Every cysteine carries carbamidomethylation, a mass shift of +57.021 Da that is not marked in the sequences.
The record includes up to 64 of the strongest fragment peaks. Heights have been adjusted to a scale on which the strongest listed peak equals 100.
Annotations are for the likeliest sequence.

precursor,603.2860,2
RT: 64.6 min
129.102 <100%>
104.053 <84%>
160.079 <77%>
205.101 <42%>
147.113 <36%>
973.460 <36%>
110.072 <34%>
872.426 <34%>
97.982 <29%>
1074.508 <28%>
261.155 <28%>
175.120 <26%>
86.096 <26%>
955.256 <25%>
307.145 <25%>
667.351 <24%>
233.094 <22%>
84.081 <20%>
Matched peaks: 147.113 -> y1; 307.145 -> y2; 872.426 -> y7; 973.460 -> y8; 1074.508 -> y9; 233.094 -> b2; 129.102 -> y1-H2O; 205.101 -> a2; 84.081 -> imm. K-NH3; 86.096 -> imm. L/I; 104.053 -> imm. M; 110.072 -> imm. H
Best candidate: MTTSVEHLCK
Conf.: confident
Theoretical neutral mass: 1204.5580 Da; Matched intensity: 70%; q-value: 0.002; Source protein: Casein kinase I isoform alpha (kin-19, P42168); Position in protein: 240-249; Precursor neutral mass: 1204.557 Da

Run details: This one is from Caenorhabditis elegans. The sample: material: whole animals, neuronal proteins labelled by TurboID; genotype: pkc-1(nj3) loss of function; pan-neuronal TurboID; time: young adult; extract: streptavidin-enriched proteins, total peptides. Cleaved with trypsin. Acquisition details: instrument Q Exactive HF, fragmentation HCD.